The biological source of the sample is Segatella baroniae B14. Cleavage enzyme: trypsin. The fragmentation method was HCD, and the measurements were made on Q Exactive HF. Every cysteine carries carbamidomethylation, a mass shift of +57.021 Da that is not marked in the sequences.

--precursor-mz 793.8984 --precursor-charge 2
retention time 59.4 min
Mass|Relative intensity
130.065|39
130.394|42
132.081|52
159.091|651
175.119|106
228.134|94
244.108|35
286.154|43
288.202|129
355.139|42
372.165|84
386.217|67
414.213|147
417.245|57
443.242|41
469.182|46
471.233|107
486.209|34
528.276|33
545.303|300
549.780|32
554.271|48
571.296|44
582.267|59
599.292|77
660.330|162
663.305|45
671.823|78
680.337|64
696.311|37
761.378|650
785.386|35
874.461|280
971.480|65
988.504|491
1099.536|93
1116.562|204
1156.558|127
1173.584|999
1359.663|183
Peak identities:
- y(1), 175.119
- y(2), 288.202
- y(3), 417.245
- y(4), 545.303
- y(5), 660.330
- y(6), 761.378
- y(7), 874.461
- y(8), 988.504
- y(9), 1116.562
- y(10), 1173.584
- y(11), 1359.663
- y(11)^2+, 680.337
- b(3), 228.134
- b(4), 414.213
- b(5), 471.233
- b(6), 599.292
- y(4)-NH3, 528.276
- y(8)-NH3, 971.480
- y(9)-NH3, 1099.536
- y(9)-H2O^2+, 549.780
- y(10)-NH3, 1156.558
- y(11)-NH3^2+, 671.823
- b(6)-NH3, 582.267
- b(7)-NH3, 696.311
- a(4), 386.217
- a(5), 443.242
- a(6), 571.296
- precursor-NH3^2+, 785.386
- internal WG, 244.108
- internal VW, 286.154
- internal WGQ, 372.165
- internal WGQN, 486.209
- immonium W, 159.091
Top candidate: AGVWGQNITDQEIR
Estimated confidence: 0.99
Molecular formula: C68H107N21O23 | Calculated mass: 1585.7849 Da | Precursor error: -1.7 ppm | Backbone bonds with an ion: 11 of 13 | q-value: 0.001 | Measured neutral mass: 1585.782 Da | Cleavage: one end was not made by the enzyme